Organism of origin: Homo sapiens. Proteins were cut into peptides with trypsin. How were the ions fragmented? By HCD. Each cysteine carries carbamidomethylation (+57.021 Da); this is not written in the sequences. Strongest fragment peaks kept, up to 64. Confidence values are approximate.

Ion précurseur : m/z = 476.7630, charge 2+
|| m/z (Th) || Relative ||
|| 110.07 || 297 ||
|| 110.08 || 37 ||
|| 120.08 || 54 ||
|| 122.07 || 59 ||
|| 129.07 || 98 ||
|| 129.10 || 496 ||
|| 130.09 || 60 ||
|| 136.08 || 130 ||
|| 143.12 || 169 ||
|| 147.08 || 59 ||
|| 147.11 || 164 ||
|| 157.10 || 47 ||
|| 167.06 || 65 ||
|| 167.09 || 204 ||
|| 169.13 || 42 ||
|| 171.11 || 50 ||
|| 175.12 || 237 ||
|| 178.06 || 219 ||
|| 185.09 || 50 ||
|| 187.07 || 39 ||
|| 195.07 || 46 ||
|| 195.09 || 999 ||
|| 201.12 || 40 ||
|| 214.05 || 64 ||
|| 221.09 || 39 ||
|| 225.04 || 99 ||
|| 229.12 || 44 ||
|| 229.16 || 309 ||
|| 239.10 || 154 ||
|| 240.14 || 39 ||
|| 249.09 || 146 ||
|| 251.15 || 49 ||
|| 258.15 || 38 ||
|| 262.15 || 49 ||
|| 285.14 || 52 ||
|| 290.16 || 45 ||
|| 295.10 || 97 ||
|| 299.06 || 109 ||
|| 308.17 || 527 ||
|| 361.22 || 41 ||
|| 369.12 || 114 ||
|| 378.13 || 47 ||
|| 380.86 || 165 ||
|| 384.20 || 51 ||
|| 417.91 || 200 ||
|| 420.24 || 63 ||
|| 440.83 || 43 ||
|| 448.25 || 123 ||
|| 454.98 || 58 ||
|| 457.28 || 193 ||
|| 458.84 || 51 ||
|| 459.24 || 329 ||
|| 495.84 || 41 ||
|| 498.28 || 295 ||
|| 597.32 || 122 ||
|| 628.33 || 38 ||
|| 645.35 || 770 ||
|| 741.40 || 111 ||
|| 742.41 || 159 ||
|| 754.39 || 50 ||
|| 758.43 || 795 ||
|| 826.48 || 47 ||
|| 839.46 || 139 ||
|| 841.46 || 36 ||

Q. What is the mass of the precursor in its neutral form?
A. Neutral mass: 951.511 Da; formula: (m/z − 1.00728) × 2.

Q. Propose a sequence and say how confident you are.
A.
1) GHLFHVSR (prob. 0.99)

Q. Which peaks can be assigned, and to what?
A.
175.12 → y1
262.15 → y2
361.22 → y3
498.28 → y4
645.35 → y5
758.43 → y6
448.25 → y7++
195.09 → b2
308.17 → b3
741.40 → y6-NH3
290.16 → b3-H2O
167.09 → a2
251.15 → int. HL
285.14 → int. FH
384.20 → int. FHV
110.07 → H immonium
120.08 → F immonium

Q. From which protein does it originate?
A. Major facilitator superfamily domain-containing protein 4A (MFSD4A, Q8N468), residues 182 to 189.

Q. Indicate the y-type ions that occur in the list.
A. y1, y2, y3, y4, y5, y6 and y7.

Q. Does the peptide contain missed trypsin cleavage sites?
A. None were missed.